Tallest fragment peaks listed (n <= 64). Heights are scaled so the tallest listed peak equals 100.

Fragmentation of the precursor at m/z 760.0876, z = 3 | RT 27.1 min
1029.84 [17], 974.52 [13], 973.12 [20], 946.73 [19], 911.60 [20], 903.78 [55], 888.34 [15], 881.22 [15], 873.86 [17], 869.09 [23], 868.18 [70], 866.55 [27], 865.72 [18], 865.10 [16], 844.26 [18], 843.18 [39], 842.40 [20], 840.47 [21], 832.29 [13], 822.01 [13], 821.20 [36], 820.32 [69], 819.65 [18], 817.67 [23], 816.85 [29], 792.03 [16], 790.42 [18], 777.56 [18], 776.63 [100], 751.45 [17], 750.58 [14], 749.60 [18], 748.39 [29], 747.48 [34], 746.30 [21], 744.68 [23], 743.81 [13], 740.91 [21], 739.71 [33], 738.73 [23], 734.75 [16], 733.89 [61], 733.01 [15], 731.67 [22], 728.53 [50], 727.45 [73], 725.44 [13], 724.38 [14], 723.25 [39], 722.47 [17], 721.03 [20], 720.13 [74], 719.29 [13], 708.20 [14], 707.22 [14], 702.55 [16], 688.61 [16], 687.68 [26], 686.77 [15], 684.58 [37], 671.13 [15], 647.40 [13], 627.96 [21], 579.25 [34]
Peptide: KGFHNC(cam)TPIQALALPLTLAGR
Certainty: 0.90
Modifications: carbamidomethylation on C6
Chemical formula: C102H168N30O27S
Monoisotopic mass: 2277.2416 Da
Precursor mass error: -0.3 ppm
Matched intensity: 20%
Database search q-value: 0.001
Assignments:
627.96  b11^2
684.58  b12^2
720.13  b13^2
727.45  y7
776.63  b14^2
840.47  y8
911.60  y9

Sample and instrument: The study makes linker histone H1.2 carrying ubiquitin at defined lysines (K17, K64, K206) by click chemistry. It maps the ubiquitin-dependent interactome in HEK 293T lysate by affinity purification-MS and checks the products by intact-mass and peptide MS. The one deposited run is an intact-mass measurement on a micrOTOF II. Experimental condition: method: intact protein mass, micrOTOF II ESI-TOF. Proteins were cut into peptides with trypsin. MS/MS fragmentation: CID. Expect fragment mass errors of up to 0.5 m/z.